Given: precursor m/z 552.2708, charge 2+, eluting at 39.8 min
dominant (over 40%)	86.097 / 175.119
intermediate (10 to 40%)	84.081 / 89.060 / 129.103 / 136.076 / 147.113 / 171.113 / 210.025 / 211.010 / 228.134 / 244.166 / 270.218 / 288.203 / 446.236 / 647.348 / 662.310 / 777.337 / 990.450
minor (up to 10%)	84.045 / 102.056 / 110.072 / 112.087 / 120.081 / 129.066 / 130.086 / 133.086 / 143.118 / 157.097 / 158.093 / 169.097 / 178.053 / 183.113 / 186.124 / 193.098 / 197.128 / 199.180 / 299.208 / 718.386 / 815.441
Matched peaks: 175.119: y1; 446.236: y4; 662.310: y6; 777.337: y7; 990.450: y10; 171.113: b2; 228.134: b3; 158.093: y1-NH3; 143.118: a2; 129.103: int GV-CO; 157.097: int GV; 84.045: imm. E-H2O; 86.097: imm. L/I; 102.056: imm. E; 112.087: imm. R-NH3
Peptide: LGGVDTDAAER
ID confidence: 99%
Modifications: none
Formula: C44H74N14O19
Calculated mass: 1102.5255 Da
Share of listed intensity explained: 53%
Neutral mass: 1102.527 Da
Stretches of unproven order: T6-D7, A8-E10

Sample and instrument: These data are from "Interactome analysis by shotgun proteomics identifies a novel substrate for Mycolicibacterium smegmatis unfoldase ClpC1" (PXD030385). The sample originates from Mycolicibacterium smegmatis MC2 155. The sample: strain: MC2155; treatment: anti-FLAG co-immunoprecipitation. The digesting enzyme was trypsin. Instrument of acquisition: Q Exactive.